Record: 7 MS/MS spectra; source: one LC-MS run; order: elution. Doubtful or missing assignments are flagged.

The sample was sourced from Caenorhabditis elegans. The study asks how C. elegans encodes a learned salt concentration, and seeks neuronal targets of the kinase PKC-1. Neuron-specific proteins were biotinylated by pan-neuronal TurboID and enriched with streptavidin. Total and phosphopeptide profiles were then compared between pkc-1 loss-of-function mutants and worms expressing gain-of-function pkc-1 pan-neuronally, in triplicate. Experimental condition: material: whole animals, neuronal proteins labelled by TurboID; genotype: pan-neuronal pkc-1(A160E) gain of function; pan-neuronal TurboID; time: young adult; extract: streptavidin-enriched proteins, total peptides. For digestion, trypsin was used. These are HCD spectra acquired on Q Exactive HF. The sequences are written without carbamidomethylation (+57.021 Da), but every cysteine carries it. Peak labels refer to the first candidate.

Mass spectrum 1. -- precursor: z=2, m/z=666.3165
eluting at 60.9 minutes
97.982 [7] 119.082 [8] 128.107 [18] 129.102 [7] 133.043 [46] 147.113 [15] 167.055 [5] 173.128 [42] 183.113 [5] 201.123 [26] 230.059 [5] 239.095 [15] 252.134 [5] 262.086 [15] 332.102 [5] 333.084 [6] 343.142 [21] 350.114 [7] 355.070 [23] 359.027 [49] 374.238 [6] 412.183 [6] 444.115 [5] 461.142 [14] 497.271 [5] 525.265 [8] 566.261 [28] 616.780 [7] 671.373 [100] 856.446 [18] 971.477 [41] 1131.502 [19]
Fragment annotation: no assignments
Match: none found

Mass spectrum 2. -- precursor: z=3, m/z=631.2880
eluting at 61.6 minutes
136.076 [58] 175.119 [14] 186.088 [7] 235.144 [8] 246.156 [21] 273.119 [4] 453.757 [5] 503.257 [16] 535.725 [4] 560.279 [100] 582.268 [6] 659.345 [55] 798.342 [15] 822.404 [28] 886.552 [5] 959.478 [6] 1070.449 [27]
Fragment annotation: no assignments
Match: unassigned

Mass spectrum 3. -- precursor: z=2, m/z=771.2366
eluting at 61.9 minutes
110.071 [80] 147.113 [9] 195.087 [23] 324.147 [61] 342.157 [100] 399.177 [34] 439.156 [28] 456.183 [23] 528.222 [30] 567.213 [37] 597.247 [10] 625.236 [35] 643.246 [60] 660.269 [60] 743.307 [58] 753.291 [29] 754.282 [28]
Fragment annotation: no assignments
Match: no confident match

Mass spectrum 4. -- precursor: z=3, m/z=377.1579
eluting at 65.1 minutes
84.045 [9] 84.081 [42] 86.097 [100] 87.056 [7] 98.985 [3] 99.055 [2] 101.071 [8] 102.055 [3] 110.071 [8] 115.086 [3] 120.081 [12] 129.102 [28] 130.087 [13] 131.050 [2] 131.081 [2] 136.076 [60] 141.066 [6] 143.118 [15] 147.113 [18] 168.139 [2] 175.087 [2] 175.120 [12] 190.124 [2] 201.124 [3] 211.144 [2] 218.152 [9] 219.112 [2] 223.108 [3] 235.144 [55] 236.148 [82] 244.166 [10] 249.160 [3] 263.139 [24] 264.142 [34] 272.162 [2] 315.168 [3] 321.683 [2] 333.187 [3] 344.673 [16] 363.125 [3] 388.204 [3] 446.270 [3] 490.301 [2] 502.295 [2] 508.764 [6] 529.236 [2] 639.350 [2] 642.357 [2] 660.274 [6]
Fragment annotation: no assignments
Match: unidentified

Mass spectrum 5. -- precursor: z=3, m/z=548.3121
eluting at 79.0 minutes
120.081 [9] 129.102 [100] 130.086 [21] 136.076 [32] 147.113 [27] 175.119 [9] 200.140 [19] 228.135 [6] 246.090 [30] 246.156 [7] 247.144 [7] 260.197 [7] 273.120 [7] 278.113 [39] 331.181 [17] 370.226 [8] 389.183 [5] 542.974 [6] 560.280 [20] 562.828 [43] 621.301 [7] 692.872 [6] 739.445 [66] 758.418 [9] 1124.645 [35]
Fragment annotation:
ion	m/z
y1 +K	147.113
y2 +I	260.197
y10	1124.645
y10++	562.828
y1-H2O	129.102
y1-NH3	130.086
b3-NH3	389.183
immonium Y	136.076
Match: KYNLPTGVRPEQIK
Posterior probability: 60%

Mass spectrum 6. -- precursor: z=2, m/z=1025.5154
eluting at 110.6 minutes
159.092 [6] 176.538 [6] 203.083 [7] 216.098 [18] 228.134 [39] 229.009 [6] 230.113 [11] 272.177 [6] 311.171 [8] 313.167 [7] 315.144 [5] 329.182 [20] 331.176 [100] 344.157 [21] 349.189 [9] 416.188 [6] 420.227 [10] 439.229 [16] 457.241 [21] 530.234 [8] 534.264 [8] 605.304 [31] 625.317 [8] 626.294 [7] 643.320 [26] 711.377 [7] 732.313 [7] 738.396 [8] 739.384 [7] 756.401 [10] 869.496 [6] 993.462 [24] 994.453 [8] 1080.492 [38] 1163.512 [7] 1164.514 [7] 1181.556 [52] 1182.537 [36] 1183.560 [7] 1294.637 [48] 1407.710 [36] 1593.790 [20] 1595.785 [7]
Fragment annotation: no assignments
Match: none found

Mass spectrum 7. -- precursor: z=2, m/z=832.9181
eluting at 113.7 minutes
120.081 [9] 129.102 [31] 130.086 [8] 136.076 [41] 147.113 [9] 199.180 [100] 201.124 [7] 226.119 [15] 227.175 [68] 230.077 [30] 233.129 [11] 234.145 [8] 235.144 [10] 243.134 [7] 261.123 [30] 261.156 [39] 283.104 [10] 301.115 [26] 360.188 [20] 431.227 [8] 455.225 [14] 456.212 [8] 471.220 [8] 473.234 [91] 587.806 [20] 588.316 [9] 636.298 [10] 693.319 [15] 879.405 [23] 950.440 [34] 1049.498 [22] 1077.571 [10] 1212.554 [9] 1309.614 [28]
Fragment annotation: no assignments
Match: unassigned